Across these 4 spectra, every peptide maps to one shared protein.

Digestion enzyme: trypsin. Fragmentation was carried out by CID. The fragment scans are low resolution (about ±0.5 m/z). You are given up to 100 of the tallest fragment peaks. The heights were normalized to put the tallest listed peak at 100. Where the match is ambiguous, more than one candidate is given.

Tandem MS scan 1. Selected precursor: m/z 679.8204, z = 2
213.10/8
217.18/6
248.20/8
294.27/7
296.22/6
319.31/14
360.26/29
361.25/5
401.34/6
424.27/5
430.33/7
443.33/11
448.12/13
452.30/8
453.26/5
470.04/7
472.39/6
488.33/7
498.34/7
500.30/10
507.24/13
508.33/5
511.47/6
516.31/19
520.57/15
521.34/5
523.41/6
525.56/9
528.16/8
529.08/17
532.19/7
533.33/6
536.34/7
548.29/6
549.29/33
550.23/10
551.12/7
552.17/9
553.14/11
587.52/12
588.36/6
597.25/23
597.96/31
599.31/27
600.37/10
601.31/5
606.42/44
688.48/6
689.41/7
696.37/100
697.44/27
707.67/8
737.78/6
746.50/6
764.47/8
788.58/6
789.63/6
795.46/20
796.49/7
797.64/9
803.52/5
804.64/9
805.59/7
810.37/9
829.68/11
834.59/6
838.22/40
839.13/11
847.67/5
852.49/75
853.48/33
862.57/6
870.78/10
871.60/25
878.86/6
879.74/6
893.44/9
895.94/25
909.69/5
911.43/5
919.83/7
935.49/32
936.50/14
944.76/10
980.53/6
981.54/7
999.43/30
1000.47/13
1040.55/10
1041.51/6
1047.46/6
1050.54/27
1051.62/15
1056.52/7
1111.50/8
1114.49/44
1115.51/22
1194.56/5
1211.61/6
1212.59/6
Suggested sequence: FPDM(+15.99)GVFTEATK (almost certain, 99%)
Ions assigned:
696.37: y6
852.49: y8
606.42: y11(2+)
1114.49: y10
549.29: y5
853.48: y8 isotope
999.43: y9
360.26: b3
697.44: y6 isotope
1115.51: y10 isotope
795.46: y7
319.31: y3
507.24: b4
448.12: y4
1000.47: y9 isotope
500.30: y9(2+)
1040.55: b9
550.23: y5 isotope
810.37: b7
893.44: b8-18
1111.50: b10
248.20: y2
796.49: y7 isotope
430.33: y4-18
981.54: y9-18
1211.61: y11
1041.51: b9 isotope
1212.59: b11
217.18: a2
361.25: b3 isotope
911.43: b8
508.33: b4 isotope

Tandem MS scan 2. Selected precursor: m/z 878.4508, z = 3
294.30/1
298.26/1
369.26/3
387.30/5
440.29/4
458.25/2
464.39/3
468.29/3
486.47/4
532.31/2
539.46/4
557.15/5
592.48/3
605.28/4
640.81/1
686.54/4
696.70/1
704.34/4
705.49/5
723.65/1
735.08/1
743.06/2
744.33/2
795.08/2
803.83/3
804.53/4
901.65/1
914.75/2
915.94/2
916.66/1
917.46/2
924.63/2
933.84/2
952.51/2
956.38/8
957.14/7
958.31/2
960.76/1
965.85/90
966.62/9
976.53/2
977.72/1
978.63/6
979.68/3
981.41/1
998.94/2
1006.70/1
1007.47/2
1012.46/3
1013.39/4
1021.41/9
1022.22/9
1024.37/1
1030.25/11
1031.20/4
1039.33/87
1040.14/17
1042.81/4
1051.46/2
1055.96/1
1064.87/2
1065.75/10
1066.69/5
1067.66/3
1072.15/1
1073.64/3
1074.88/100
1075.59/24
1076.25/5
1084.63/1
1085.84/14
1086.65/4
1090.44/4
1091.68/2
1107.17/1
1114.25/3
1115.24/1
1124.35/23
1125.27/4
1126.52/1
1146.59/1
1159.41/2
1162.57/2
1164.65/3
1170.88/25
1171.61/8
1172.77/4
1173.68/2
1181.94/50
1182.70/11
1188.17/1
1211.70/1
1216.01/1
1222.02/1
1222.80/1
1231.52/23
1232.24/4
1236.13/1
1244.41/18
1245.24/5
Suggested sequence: TAVDVAFPILHGTM(+15.99)GEDGTIQGLFK (almost certain, 98%)
Ions assigned:
1074.88: y20(2+)
965.85: y18(2+)
1039.33: y19(2+)
1181.94: y22(2+)
1170.88: b23(2+)
1124.35: y21(2+)
1231.52: y23(2+)
1244.41: b24(2+)
1085.84: b21(2+)
1030.25: y19-18(2+)
1065.75: y20-18(2+)
1021.41: b20(2+)
978.63: y9
705.49: y6
387.30: b4
557.15: b6
704.34: b7
369.26: b4-18
592.48: y5
1114.25: b22(2+)
979.68: y9 isotope
468.29: b5-18
464.39: y4

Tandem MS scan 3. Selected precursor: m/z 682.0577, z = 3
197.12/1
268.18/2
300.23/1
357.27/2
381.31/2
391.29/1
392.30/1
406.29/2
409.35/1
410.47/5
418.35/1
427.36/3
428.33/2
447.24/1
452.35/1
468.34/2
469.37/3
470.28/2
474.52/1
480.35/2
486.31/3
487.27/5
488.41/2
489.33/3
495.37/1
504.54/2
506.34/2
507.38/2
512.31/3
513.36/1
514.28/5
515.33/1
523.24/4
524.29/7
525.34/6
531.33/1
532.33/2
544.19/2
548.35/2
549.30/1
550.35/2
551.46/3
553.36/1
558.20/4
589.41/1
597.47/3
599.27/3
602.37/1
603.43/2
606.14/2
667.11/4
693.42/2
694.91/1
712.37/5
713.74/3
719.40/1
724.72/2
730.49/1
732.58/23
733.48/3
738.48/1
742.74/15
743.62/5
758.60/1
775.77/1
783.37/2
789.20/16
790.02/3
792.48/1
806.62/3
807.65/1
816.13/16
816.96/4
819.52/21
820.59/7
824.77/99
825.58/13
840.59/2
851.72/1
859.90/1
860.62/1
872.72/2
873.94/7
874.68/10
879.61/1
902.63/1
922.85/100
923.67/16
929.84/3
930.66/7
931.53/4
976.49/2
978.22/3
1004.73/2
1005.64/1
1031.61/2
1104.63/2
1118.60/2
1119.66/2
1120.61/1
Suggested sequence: AEPVALMSLQGKPVLYSLK (almost certain, 99%)
Ions assigned:
922.85: y17(2+)
824.77: y15(2+)
732.58: y13(2+)
819.52: y7
789.20: y14(2+)
820.59: y7 isotope
873.94: y16(2+)
930.66: y8-17
712.37: b7
931.53: y8-17 isotope
667.11: y12(2+)
468.34: b5

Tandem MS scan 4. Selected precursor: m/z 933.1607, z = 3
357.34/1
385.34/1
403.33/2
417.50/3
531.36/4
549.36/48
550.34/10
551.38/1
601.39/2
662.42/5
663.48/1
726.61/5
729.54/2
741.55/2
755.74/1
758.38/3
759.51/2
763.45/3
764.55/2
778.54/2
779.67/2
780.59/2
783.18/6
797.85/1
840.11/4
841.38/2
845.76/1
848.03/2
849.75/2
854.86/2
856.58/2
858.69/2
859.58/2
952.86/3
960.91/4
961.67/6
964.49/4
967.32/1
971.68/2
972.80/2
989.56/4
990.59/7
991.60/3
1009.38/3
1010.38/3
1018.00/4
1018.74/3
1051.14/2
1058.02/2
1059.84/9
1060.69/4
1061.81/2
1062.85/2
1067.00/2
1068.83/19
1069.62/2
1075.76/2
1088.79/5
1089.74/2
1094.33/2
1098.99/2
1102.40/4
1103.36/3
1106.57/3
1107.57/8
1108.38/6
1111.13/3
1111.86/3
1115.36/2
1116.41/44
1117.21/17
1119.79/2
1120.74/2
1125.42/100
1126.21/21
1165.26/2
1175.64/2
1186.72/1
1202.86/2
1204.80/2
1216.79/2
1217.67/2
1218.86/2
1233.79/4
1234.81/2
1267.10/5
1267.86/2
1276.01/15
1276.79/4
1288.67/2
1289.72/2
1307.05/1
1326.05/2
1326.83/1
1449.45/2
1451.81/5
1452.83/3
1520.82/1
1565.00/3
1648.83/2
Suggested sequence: VDFFIRPNGELYINEINTIPGFTK (almost certain, 99%)
Ions assigned:
1125.42: b19(2+)
549.36: y5
1116.41: b19-18(2+)
1068.83: b18(2+)
1276.01: b22(2+)
550.34: y5 isotope
1059.84: b18-18(2+)
990.59: y9
783.18: b13(2+)
662.42: y6
726.61: b12(2+)
1088.79: y19(2+)
1451.81: b12
1018.00: b17(2+)
1233.79: y11
989.56: b8
840.11: b14(2+)
531.36: y5-18
763.45: y7
1565.00: b13
1452.83: b12 isotope
991.60: y9 isotope
778.54: b6
1119.79: y10
1234.81: y11 isotope
1120.74: y10 isotope
663.48: y6 isotope

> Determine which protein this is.
D-alanine--D-alanine ligase (ddl, Q6MQ94, Bdellovibrio bacteriovorus).

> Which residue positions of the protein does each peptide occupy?
FPDMGVFTEATK (53-64), AEPVALMSLQGKPVLYSLK (74-92), TAVDVAFPILHGTMGEDGTIQGLFK (97-121), VDFFIRPNGELYINEINTIPGFTK (300-323).

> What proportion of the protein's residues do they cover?
That is 80 of 365 residues, so 22%.